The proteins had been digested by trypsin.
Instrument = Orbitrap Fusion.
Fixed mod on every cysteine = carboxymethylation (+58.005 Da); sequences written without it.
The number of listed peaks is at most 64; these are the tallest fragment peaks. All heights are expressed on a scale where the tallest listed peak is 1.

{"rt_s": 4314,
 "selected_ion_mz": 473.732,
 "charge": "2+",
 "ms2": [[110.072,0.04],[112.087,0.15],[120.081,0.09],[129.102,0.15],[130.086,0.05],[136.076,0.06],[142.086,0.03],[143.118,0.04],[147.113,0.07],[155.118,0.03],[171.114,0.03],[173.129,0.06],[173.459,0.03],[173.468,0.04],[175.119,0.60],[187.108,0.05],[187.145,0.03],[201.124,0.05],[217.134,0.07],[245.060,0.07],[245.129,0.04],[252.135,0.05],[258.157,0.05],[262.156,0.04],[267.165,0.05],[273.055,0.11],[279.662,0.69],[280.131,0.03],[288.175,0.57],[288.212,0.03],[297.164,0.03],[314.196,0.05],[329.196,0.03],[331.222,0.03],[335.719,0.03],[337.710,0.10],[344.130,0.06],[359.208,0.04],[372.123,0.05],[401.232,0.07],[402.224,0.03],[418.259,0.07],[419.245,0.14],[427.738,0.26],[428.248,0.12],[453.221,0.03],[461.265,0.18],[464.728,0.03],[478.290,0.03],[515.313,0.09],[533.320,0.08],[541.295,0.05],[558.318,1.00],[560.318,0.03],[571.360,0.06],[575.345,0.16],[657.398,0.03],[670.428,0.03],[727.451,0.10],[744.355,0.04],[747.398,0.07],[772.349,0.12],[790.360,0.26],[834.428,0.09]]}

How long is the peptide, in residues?
Length: 7 residues.

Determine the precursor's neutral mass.
945.449 Da, from (m/z − 1.00728) × 2.

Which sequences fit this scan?
[Gln->pyro-Glu]-QCVPFRR
Chance of being right: 95%

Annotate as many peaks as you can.
mz,ion
112.087,immonium R-NH3
120.081,immonium F
175.119,y1
217.134,PF-CO internal
245.060,a2
245.129,PF internal
273.055,b2
279.662,y4-NH3++
288.175,y4++
314.196,y2-NH3
329.196,y5-NH3++
331.222,y2
337.710,y5++
344.130,a3
372.123,b3
401.232,PFR internal
461.265,y3-NH3
464.728,parent-H2O++
478.290,y3
558.318,y4-NH3
575.345,y4
744.355,a6
772.349,b6

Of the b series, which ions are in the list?
b2, b3 and b6.